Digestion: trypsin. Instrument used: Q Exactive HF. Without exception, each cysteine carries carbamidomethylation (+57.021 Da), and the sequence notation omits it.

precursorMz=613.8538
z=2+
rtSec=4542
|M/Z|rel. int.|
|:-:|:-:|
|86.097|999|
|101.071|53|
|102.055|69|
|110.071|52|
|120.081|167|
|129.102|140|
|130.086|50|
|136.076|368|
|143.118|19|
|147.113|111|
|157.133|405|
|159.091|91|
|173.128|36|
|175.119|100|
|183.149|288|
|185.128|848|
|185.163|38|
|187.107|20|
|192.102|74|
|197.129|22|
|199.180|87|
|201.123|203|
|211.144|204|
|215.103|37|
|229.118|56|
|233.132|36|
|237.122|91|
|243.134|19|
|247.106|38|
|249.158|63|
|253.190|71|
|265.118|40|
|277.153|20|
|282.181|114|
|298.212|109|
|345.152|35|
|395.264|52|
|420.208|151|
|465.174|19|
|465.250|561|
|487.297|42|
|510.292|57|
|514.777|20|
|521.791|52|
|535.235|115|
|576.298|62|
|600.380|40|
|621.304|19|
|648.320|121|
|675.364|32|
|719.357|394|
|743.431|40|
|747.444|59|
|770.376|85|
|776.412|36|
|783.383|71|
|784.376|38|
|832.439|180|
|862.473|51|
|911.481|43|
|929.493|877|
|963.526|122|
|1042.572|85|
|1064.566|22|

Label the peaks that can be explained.
147.11 = y1 | 420.21 = y4 | 535.24 = y5 | 648.32 = y6 | 719.36 = y7 | 832.44 = y8 | 929.49 = y9 | 465.25 = y9 2+ | 1042.57 = y10 | 521.79 = y10 2+ | 185.13 = b2 | 298.21 = b3 | 395.26 = b4 | 129.10 = y1-H2O | 130.09 = y1-NH3 | 911.48 = y9-H2O | 157.13 = a2 | 183.15 = internal LP-CO | 201.12 = internal LD-CO | 211.14 = internal LP | 229.12 = internal LD | 282.18 = internal PLA | 510.29 = internal PLALD | 86.10 = Imm-L/I

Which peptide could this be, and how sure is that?
ALLPLALDGTDK [99%]

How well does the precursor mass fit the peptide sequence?
The mass error is +1.0 ppm, as the calculated m/z is 613.8532.

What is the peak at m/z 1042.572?
Peak at m/z 1042.572, assigned y10: the last 10 residues (LPLALDGTDK), charge 1+.

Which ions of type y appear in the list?
y1, y4, y5, y6, y7, y8, y9 and y10.